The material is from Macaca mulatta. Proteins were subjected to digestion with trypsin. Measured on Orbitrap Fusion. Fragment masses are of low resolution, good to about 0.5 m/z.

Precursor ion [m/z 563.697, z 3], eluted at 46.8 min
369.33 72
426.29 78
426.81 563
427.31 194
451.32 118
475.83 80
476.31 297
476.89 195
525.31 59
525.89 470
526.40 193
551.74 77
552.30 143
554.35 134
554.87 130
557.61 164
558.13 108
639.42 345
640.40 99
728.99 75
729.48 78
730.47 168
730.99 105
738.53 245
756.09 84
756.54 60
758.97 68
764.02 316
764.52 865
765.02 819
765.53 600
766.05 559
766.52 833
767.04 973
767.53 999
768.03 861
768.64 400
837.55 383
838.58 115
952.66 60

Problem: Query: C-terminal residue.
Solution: K = lysine.

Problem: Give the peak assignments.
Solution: 451.32 y1 +K[+304.2071], 552.30 y2 +T, 639.42 y3 +S, 738.53 y4 +V, 837.55 y5 +V, 952.66 y6 +D, 476.89 y6 2+, 369.33 b1 2+ +[+304.2071]-K[+304.2071], 426.81 b2 2+ +D, 476.31 b3 2+ +V, 525.89 b4 2+ +V, 640.40 y3 M+1, 838.58 y5 M+1

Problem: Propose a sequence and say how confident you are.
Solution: [+304.2071]-K[+304.2071]DVVSTK[+304.2071] (firm)